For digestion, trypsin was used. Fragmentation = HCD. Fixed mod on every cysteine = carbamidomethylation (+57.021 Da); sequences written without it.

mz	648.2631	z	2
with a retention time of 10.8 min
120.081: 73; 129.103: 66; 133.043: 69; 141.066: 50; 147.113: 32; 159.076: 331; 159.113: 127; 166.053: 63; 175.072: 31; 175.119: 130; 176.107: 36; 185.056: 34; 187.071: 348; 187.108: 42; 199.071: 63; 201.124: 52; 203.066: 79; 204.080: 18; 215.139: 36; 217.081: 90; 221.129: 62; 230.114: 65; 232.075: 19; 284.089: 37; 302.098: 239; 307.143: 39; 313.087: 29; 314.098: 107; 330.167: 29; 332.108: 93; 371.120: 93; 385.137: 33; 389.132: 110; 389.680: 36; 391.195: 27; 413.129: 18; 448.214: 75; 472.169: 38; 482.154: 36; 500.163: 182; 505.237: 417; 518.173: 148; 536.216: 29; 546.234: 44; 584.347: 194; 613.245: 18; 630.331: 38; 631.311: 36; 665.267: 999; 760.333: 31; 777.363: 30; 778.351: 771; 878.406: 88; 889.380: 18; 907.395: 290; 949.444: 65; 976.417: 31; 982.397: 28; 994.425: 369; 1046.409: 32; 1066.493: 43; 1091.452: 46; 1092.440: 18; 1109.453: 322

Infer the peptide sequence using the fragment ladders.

The neutral mass is 1294.512 Da for the 2+ precursor at m/z 648.2631.

y series, C-terminal end first, starting from the mass of water plus a proton (19.018):
y1 175.119: +156.101 = R
y3 391.195: +216.076 = perhaps D + T, or E + S (order unknown)
y4 448.214: +57.019 = G
y5 505.237: +57.023 = G
y6 665.267: +160.030 = C(+57.02)
y7 778.351: +113.084 = L/I
y8 907.395: +129.044 = E
y9 994.425: +87.030 = S
y10 1109.453: +115.028 = D
Remainder from the last y ion to MH+: 186.07 = perhaps W, or A + D, or E + G (order unknown)

b series from the N-terminal end, starting value H+ (1.007):
b? 187.071: +186.064 = perhaps W, or A + D, or E + G (order unknown)
b? 302.098: +115.027 = D
b? 389.132: +87.034 = S
b? 518.173: +129.041 = E

Putting the steps together: (186.064 Da)DSELCGG(216.076 Da)R. This is not a full sequence. I and L are not distinguished.

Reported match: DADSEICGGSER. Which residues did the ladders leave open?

DA accounts for the 186.064 gap (calc. 186.064).
SE accounts for the 216.076 gap (calc. 216.075).
Peptide mass: 1294.510 Da (calculated).

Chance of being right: 99%
Assigned peaks: 665.267 = y6, 778.351 = y7, 505.237 = y5, 994.425 = y9, 187.071 = b2, 159.076 = a2, 1109.453 = y10, 907.395 = y8, 302.098 = b3, 500.163 = b5-H2O, 518.173 = b5, 175.119 = y1, 389.132 = b4, 314.098 = internal DSE-H2O, 371.120 = b4-H2O, 332.108 = internal DSE, 217.081 = internal SE, 203.066 = internal DS, 448.214 = y4, 133.043 = immonium C(cam), 199.071 = internal SE-H2O, 1091.452 = y10-H2O, 284.089 = b3-H2O, 389.680 = y7++, 185.056 = internal DS-H2O, 175.072 = internal DS-CO, 760.333 = y7-H2O, 976.417 = y9-H2O, 330.167 = internal SEI, 391.195 = y3, 889.380 = y8-H2O, 613.245 = b6-H2O